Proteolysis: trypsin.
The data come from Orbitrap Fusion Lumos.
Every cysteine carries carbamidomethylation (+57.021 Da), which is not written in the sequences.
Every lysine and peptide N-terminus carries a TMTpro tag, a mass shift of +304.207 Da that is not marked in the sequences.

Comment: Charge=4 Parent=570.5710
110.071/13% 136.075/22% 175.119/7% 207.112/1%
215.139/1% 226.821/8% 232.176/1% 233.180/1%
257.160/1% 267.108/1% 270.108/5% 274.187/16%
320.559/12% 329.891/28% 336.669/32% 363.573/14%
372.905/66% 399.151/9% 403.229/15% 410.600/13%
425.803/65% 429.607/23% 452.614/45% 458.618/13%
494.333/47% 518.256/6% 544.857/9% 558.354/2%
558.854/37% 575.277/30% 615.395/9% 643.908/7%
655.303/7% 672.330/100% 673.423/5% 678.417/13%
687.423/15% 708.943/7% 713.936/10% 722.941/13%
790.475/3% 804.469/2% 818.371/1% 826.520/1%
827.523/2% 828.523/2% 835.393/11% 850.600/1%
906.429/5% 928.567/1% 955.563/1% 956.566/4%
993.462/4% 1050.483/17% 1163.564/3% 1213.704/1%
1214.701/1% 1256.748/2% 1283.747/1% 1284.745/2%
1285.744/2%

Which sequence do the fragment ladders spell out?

Precursor m/z 570.5710 at 4+ works out to 2278.255 Da neutral mass.

Stepping through the y ions from the C-terminus, beginning from water plus a proton (19.018):
y1 175.119: +156.101 = R
y2 274.187: +99.068 = V
y3 403.229: +129.042 = E
y4 518.256: +115.027 = D
y5 575.277: +57.021 = G
y6 672.330: +97.053 = P
y7 835.393: +163.063 = Y
y8 906.429: +71.036 = A
y9 993.462: +87.033 = S
y10 1050.483: +57.021 = G
y11 1163.564: +113.081 = L/I
Last y -> MH+ (whole peptide): 1115.70 = a gap that this step does not resolve

What the steps support is <gap 1115.70>LGSAYPGDEVR; they leave the rest open. Mass does not tell L from I, so L stands for either.

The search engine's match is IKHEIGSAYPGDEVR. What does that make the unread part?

Gap 1115.70 -> [TMTpro]-IK[TMTpro]HE (1115.695)
Calculated mass 2278.257 Da; observed 2278.255 Da.

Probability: 99%
Explained peaks: 110.071 = imm H; 136.075 = imm Y; 175.119 = y1; 257.160 = y2-NH3; 267.108 = int. HE; 270.108 = int. PGD; 274.187 = y2; 329.891 = b3^3; 336.669 = y6^2; 372.905 = b4^3; 399.151 = int. PGDE; 403.229 = y3; 410.600 = b5^3; 425.803 = b2^2; 429.607 = b6^3; 458.618 = b7^3; 494.333 = b3^2; 518.256 = y4; 558.854 = b4^2; 575.277 = y5; 615.395 = b5^2; 643.908 = b6^2; 655.303 = y6-NH3; 672.330 = y6; 678.417 = b7-H2O^2; 687.423 = b7^2; 713.936 = b8-H2O^2; 722.941 = b8^2; 804.469 = b9^2; 818.371 = y7-NH3; 835.393 = y7; 850.600 = b2; 906.429 = y8; 993.462 = y9; 1050.483 = y10; 1163.564 = y11